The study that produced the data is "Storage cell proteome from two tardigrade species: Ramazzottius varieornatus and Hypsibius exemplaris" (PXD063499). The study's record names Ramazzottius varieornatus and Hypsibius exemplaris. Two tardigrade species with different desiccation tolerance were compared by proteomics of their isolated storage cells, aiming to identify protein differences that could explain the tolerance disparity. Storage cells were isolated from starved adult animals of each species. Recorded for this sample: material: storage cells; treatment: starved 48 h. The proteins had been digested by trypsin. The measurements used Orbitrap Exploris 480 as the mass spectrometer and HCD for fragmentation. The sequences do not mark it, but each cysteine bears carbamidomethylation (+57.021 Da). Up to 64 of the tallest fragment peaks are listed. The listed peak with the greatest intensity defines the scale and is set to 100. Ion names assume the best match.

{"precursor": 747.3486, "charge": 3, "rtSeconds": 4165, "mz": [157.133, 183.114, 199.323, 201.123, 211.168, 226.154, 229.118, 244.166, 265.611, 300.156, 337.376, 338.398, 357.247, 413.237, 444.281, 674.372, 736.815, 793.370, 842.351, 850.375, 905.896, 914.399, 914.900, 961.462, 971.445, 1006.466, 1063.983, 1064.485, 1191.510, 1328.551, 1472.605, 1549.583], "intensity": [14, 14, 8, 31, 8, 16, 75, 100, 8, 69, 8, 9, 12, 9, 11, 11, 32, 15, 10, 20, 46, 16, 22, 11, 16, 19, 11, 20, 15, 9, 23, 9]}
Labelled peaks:
mz,ion
244.17,y_2+
357.25,y_3+
444.28,y_4+
674.37,y_6+
961.46,y_9+
1191.51,y_11+
1328.55,y_12+
1472.61,y_14+
736.82,y_14++
850.38,y_16++
914.40,y_17++
1006.47,y_19++
1063.98,y_20++
229.12,b_2+
300.16,b_3+
413.24,b_4+
226.15,y_2-H2O+
905.90,y_17-NH3++
201.12,a_2+
914.90,y_17++ M+1
1064.49,y_20++ M+1
Peptide candidates:
1) LDALQNIGSHDDDGDTESLPK (confidence 0.99)
Modifications: none
Matched intensity: 83%
Cleavages seen: 13 of 20
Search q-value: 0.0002
Protein match: GTP cyclohydrolase 1 (RvY_04920-1, A0A1D1UTW2)
Protein positions: 28-48
Protein's organism: Ramazzottius varieornatus
Order not shown by the fragments: N6-I7, G8-S9, D13-D15, T16-E17, P20-K21